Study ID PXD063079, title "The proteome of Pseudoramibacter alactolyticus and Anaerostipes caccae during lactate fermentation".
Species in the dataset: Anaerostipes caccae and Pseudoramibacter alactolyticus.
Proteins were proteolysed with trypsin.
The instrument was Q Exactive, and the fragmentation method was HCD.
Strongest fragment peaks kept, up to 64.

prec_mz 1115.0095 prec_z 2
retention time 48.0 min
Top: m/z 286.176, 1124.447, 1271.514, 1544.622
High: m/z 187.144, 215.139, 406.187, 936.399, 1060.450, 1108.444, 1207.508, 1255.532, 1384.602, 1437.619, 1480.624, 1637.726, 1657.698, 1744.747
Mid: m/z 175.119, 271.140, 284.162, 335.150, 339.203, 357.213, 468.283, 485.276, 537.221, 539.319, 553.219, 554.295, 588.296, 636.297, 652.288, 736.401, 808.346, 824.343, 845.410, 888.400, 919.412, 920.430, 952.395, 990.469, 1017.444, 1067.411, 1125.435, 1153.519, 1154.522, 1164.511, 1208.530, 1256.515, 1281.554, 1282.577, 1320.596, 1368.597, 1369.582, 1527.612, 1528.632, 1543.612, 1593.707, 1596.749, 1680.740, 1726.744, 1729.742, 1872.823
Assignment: TLAAQSLC[Carbamidomethyl]IFGDQGDVM[Oxidation]AC[Carbamidomethyl]R (0.99)
Calculated mass: 2228.0024 Da; Mass error: +0.9 ppm; Explained intensity: 65%; Cleavages seen: 17 of 19; Organism: Pseudoramibacter alactolyticus; Residues the ladder does not order: T1-L2, G14-D15
What each peak is:
175.119,y1
187.144,a2
215.139,b2
271.140,internal AAQ
286.176,b3
335.150,y2
339.203,b4-H2O
357.213,b4
406.187,y3
485.276,b5
553.219,y4
554.295,b6-H2O
588.296,y5-CH4SO
652.288,y5
824.343,y7
845.410,b8
888.400,y8-CH4SO
952.395,y8
1060.450,y10-CH4SO
1067.411,y9
1124.447,y10
1207.508,y11-CH4SO
1271.514,y11
1320.596,y12-CH4SO
1384.602,y12
1480.624,y13-CH4SO
1527.612,y13-NH3
1544.622,y13
1593.707,y14-CH4SO
1657.698,y14
1680.740,y15-CH4SO
1726.744,y15-H2O
1744.747,y15
1872.823,y16